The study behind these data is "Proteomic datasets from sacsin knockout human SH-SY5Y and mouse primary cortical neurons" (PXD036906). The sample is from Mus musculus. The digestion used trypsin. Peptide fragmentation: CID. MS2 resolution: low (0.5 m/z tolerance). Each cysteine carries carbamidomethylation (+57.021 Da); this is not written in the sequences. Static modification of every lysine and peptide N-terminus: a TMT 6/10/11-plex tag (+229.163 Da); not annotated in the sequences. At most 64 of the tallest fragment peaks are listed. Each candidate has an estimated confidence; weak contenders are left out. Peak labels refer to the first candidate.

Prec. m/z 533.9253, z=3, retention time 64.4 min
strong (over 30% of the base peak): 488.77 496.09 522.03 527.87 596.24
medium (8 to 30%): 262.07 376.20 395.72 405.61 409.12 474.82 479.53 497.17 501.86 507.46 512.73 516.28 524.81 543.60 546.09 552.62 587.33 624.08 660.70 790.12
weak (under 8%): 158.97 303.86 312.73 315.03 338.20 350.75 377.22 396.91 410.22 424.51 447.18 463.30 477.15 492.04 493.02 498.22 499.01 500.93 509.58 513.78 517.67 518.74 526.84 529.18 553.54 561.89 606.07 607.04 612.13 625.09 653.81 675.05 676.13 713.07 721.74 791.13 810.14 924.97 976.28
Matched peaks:
immonium W	158.97
y2	262.07
y5^2	312.73
b5^2	395.72
y6^2	405.61
y3	409.12
y3 iso1	410.22
y7^2	463.30
b6-18^2	479.53
b6^2	488.77
y4	496.09
y4 iso1	497.17
b3-17	529.18
b7-18^2	543.60
b3	546.09
b7^2	552.62
b8-18^2	587.33
b8^2	596.24
y5	624.08
y5 iso1	625.09
b9-18^2	660.70
b4	675.05
b4 iso1	676.13
b5	790.12
b5 iso1	791.13
y6	810.14
b6	976.28
Best match: STQEDWQSFSR (99%)
Modifications: only the fixed ones
Error: +0.8 ppm
Matched intensity: 52%
Backbone bonds with an ion: 7 of 10
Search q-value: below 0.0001
Residues whose order the peaks leave open: S1-Q3, S10-R11